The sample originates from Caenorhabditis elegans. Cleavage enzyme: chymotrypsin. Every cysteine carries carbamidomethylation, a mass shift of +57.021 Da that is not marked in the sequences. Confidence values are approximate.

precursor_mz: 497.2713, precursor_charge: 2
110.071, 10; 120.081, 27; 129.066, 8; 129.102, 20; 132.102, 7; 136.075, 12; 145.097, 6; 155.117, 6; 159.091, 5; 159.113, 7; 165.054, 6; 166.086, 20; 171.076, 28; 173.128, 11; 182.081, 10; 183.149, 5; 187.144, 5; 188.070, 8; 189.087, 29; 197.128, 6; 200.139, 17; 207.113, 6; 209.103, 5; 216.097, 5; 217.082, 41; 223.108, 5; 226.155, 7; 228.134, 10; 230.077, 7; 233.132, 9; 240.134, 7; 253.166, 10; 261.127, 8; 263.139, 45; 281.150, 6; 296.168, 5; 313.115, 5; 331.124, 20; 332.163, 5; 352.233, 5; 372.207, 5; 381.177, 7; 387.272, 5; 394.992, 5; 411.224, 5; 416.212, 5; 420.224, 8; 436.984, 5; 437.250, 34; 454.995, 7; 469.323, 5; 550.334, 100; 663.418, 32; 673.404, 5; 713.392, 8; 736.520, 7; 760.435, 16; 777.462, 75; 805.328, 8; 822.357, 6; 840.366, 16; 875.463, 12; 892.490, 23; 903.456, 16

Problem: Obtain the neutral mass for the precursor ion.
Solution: Applying (m/z − 1.00728) × 2 yields 992.528 Da.

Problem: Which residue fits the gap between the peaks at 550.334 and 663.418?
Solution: For a gap of 113.084, the match is leucine or isoleucine (L/I), with residue mass 113.084.

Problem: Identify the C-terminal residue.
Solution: Tyrosine, i.e. Y.

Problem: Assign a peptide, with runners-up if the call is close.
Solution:
* TDNIIRVY	confident

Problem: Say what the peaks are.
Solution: {"y1 +Y": 182.081, "y2 +V": 281.150, "y3 +R": 437.250, "y4 +I": 550.334, "y5 +I": 663.418, "y6 +N": 777.462, "y7 +D": 892.490, "b2 +TD": 217.082, "b3 +N": 331.124, "b6 +IIR": 713.392, "y2-H2O": 263.139, "y3-NH3": 420.224, "y6-NH3": 760.435, "y7-NH3": 875.463, "b3-H2O": 313.115, "a2": 189.087, "internal NI-CO": 200.139, "internal NI": 228.134, "internal DN": 230.077, "Imm-Y": 136.075}

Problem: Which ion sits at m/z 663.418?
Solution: Ion y5 is the peak at m/z 663.418: the last 5 residues (IIRVY), charge 1+.

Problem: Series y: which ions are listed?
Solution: y1, y2, y3, y4, y5, y6 and y7.

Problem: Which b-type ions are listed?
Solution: b2, b3 and b6.